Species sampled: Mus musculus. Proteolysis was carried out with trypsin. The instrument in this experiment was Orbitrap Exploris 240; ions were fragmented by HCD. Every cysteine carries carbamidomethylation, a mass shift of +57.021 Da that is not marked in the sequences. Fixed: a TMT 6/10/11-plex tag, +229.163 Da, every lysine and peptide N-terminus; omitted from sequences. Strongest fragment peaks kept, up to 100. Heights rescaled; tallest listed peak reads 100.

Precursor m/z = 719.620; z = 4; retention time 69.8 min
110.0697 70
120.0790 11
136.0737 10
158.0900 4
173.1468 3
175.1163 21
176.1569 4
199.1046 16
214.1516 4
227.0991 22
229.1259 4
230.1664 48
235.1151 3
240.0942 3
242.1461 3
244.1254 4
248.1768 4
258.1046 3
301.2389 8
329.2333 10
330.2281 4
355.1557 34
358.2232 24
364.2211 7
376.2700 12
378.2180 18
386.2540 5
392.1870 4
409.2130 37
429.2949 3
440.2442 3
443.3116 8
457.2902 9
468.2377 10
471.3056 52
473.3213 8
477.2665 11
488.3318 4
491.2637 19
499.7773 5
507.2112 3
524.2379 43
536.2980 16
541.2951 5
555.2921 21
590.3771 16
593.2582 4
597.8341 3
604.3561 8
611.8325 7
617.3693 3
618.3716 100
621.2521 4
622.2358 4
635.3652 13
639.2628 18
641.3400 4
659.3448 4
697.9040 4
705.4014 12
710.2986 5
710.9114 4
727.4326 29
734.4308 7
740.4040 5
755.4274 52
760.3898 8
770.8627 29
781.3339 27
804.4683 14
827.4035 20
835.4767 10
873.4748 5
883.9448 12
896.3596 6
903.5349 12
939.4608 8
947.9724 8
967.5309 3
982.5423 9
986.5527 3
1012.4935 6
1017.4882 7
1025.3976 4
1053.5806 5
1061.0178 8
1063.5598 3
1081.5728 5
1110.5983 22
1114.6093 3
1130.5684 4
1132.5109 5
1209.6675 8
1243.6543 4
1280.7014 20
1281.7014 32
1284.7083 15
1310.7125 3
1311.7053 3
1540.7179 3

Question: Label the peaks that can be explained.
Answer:
- y1+ +R, 175.1163
- y3+ +YA, 409.2130
- y4+ +N(+0.98), 524.2379
- y5+ +N(+0.98), 639.2628
- y6+ +A, 710.2986
- y7+ +A, 781.3339
- y8+ +D, 896.3596
- y9+ +E, 1025.3976
- y12+ +TGK, 1540.7179
- y12++, 770.8627
- y13++ +I, 827.4035
- y14++ +L, 883.9448
- y15++ +Q, 947.9724
- y16++ +E, 1012.4935
- y17++ +P, 1061.0178
- b1+ +Q, 358.2232
- b2+ +L, 471.3056
- b3+ +F, 618.3716
- b4+ +H, 755.4274
- b4++, 378.2180
- b6++ +PE, 491.2637
- b7++ +Q, 555.2921
- b8++ +L, 611.8325
- y1-NH3+, 158.0900
- y2-NH3+, 229.1259
- y3-NH3+, 392.1870
- y4-NH3+, 507.2112
- y5-NH3+, 622.2358
- y15-NH3++, 939.4608
- b16-NH3++, 1110.5983
- a1+, 330.2281
- a2+, 443.3116
- a3+, 590.3771
- a4+, 727.4326
- internal PE-CO, 199.1046
- internal QL-CO, 214.1516
- internal PE, 227.0991
- internal HP, 235.1151
- internal EQ-H2O, 240.0942
- internal QL, 242.1461
- internal EQ, 258.1046
- internal PEQ, 355.1557
- internal PEQL, 468.2377
- internal GKED, 659.3448
- immonium H, 110.0697
- immonium F, 120.0790
- immonium Y, 136.0737
- cleaved tag, 230.1664

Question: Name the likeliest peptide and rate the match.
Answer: QLFHPEQLITGKEDAAN(+0.98)N(+0.98)YAR
Reliability: confident, 99%

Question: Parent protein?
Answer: Tubulin alpha-1A chain (Tuba1a, P68369), residues 85 to 105; number of other genes with the same peptide: 6.

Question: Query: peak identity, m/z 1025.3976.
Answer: You are looking at y9+ at m/z 1025.3976, which corresponds to the last 9 residues (EDAANNYAR), charge 1+.

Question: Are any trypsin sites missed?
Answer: Yes, 1: after K12.

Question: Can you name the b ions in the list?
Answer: b1, b2, b3, b4, b6, b7 and b8.